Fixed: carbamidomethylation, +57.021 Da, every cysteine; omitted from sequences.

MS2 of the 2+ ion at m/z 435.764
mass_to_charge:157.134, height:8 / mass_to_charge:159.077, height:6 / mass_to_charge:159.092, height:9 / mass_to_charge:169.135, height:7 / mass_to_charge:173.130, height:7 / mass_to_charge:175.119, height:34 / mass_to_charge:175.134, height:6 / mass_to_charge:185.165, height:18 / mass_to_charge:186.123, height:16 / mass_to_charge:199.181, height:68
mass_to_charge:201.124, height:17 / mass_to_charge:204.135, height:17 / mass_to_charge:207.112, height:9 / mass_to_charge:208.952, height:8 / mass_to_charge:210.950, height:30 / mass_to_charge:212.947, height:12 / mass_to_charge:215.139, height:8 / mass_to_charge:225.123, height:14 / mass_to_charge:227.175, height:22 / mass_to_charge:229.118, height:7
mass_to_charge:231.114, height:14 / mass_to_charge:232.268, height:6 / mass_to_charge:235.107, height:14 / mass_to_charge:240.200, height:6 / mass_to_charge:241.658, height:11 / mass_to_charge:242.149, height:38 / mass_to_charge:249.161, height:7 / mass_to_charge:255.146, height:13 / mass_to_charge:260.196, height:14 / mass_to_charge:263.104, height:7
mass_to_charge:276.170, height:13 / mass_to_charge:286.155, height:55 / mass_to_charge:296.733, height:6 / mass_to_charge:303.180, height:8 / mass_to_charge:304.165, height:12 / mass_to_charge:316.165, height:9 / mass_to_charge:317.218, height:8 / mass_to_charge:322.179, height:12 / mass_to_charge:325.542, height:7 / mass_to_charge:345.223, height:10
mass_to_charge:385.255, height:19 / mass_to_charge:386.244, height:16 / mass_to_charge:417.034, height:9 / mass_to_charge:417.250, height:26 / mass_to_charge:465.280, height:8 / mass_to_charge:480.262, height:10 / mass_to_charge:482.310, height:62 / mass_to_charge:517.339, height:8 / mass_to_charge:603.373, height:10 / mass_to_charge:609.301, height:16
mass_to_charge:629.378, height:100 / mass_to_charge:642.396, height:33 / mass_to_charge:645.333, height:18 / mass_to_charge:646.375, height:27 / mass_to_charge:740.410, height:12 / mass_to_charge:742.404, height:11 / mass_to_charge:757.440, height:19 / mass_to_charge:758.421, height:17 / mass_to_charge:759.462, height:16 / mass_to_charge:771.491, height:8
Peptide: IQFPPLR
Posterior probability: 0.99
Next best: none
Molecular formula: C42H67N11O9
Taxon: Aquifex aeolicus
Neutral mass: 869.513 Da
Order taken from the database: P5-L6
Identified fragments: 175.119 (y1), 225.123 (b2-NH3), 241.658 (y4^2), 242.149 (b2), 385.255 (y3), 465.280 (y4-NH3), 482.310 (y4), 629.378 (y5), 740.410 (y6-NH3), 757.440 (y6)

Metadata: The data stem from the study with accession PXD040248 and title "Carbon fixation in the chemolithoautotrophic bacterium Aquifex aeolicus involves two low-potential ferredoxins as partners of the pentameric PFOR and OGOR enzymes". Organism of origin: Aquifex aeolicus. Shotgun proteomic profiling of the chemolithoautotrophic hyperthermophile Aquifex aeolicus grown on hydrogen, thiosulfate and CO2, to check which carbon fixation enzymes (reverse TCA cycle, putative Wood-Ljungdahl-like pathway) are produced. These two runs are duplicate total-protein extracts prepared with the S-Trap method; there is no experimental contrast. Conditions of this sample: strain: VF5; material: cells; medium: SME mineral medium with thiosulfate under H2/CO2; time: late exponential phase; extract: total protein extract (5% SDS), S-Trap digestion. Digest: trypsin. MS instrument: Q Exactive | fragmentation: HCD.